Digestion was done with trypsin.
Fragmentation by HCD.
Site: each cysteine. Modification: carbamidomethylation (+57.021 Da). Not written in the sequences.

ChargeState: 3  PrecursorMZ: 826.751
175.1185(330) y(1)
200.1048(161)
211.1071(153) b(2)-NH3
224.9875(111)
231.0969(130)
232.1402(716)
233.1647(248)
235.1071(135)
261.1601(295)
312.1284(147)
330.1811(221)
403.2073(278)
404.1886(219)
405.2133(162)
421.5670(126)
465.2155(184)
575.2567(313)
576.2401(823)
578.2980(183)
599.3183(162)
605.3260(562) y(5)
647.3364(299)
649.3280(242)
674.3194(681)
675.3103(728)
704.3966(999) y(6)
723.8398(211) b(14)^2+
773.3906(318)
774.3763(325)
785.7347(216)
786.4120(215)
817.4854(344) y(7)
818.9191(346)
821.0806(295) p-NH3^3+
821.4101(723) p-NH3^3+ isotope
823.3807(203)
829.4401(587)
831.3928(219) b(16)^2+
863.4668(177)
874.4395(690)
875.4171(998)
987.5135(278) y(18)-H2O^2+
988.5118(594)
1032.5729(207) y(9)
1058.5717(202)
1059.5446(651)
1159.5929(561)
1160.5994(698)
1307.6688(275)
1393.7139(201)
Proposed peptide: QVSDGVAHIHASFN[-17.0265]NTIVTITDR (confidence 30%) / Q[-17.0265]VSDGVAHIHASFNNTIVTITDR (confidence 5%)
The fragments leave the site open.